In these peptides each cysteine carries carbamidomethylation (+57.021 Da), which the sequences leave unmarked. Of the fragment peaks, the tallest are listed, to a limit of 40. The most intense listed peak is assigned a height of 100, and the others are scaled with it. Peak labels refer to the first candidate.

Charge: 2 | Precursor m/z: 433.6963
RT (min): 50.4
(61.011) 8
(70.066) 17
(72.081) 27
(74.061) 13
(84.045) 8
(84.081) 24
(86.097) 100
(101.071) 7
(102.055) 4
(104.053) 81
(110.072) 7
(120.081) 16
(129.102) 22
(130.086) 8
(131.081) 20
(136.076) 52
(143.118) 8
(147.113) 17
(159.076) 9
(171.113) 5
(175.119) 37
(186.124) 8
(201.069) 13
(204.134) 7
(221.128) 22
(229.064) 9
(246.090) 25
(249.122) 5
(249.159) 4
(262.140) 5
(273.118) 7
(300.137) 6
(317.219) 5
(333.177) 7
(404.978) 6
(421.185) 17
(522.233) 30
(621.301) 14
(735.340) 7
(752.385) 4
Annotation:
  175.119 y1 +R
  421.185 y3 +MD
  522.233 y4 +T
  621.301 y5 +V
  735.340 y6 +N
  246.090 b2 +MN
  273.118 y2-NH3
  229.064 b2-NH3
  72.081 imm. V
  74.061 imm. T
  104.053 imm. M
Leading candidate: MNVTMDR
Match confidence: 99%
Modifications: none | Calculated monoisotopic mass: 865.3786 Da | Measured neutral mass: 865.378 Da | Order not shown by the fragments: M5-D6

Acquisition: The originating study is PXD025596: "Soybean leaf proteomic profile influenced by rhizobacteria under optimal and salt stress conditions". The sample was obtained from Glycine max. Conditions of this sample: material: leaf; setting: growth chamber, vermiculite; time: 28 days after planting. Enzymatic digestion was performed using trypsin. The instrument in this experiment was Q Exactive HF.